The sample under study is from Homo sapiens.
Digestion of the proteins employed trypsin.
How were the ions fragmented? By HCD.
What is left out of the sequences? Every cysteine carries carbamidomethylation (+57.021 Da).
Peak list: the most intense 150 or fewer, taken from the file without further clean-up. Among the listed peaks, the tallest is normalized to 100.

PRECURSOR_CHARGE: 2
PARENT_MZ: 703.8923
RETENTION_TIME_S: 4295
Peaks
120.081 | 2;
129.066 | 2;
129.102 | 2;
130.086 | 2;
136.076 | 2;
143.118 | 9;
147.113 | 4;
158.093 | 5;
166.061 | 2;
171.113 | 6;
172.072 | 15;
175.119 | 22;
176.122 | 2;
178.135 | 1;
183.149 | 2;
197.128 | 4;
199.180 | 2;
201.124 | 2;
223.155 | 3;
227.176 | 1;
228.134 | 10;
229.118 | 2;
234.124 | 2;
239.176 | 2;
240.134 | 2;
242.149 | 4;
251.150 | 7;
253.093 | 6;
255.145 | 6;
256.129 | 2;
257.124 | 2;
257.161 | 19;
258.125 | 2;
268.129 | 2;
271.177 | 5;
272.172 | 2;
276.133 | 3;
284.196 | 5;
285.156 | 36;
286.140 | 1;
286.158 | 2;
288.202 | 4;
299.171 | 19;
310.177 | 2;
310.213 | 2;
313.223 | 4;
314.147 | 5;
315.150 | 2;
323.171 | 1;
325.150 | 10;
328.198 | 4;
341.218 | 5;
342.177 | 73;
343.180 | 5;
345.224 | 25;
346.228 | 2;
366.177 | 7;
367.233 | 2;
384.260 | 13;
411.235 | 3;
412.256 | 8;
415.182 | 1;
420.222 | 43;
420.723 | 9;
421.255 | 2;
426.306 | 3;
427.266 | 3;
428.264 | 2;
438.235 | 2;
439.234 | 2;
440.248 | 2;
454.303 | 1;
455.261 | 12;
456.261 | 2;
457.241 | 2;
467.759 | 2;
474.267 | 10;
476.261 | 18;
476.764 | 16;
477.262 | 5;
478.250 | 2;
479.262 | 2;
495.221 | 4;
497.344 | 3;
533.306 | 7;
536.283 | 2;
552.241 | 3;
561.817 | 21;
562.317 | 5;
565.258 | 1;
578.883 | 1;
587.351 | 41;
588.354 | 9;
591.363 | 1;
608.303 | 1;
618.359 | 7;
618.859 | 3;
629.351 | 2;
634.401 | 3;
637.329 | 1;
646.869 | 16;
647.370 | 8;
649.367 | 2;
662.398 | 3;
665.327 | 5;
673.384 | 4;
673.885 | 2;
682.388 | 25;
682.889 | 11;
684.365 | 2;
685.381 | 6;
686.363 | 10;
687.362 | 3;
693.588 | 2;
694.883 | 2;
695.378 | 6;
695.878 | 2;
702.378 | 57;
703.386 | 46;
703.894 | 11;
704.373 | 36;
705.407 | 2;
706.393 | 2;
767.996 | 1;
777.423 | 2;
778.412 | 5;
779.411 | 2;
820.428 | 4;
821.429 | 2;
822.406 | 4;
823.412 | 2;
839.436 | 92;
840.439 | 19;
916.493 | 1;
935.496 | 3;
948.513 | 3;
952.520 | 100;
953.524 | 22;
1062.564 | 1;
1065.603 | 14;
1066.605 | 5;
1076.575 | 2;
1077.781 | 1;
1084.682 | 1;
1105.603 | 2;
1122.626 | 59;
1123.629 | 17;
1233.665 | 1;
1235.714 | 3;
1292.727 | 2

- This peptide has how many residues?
  13 residues long.

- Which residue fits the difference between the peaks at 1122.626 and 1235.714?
  The residue matching the gap of 113.088 is leucine or isoleucine (L/I), residue mass 113.084.

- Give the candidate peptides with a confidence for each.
  1. [Carbamyl]-AGLGILHDIEGIR (0.99)

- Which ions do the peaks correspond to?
  int(GL-28) (143.118), y1-17 (158.093), int(GL) (171.113), b2 (172.072), y1 (175.119), y1 M+1 (176.122), int(IL-28) (199.180), int(DI-28) (201.124), int(LH-28) (223.155), int(IL) (227.176), int(GLG) (228.134), int(DI) (229.118), int(LH) (251.150), int(HD) (253.093), a3 (257.161), y2-17 (271.177), int(LGI) (284.196), b3 (285.156), b3 M+1 (286.158), y2 (288.202), y3-17 (328.198), int(GLGI) (341.218), b4 (342.177), b4 M+1 (343.180), y3 (345.224), y3 M+1 (346.228), int(LHD) (366.177), int(DIEG) (415.182), y7^2 (420.222), y7^2 M+1 (420.723), int(GILH) (421.255), a5 (427.266), b5 (455.261), b5 M+1 (456.261), y4-17 (457.241), y8-18^2 (467.759), y4 (474.267), int(ILHD) (479.262), int(HDIE) (495.221), y9^2 (533.306), y10^2 (561.817), y10^2 M+1 (562.317), y5 (587.351), y5 M+1 (588.354), y11^2 (618.359), y11^2 M+1 (618.859), y12^2 (646.869), y12^2 M+1 (647.370), y6-18 (684.365), p-18^2 (694.883), p-17^2 (695.378), p-17^2 M+1 (695.878), p^2 (703.894), b8 (820.428), b8 M+1 (821.429), y7-17 (822.406), y7-17 M+1 (823.412), y7 (839.436), y7 M+1 (840.439), y8-17 (935.496), y8 (952.520), y8 M+1 (953.524), b10 (1062.564), y9 (1065.603), y9 M+1 (1066.605), y10-17 (1105.603), y10 (1122.626), y10 M+1 (1123.629), y11 (1235.714), y12 (1292.727)

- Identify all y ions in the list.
  y1, y2, y3, y4, y5, y7, y8, y9, y10, y11 and y12.

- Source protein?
  tRNA N6-adenosine threonylcarbamoyltransferase, mitochondrial (OSGEPL1, Q9H4B0), residues 373 to 385.

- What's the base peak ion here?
  m/z: 952.520 | Ion: y8 | Description: the last 8 residues (LHDIEGIR), charge 1+

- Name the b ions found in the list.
  b2, b3, b4, b5, b8 and b10.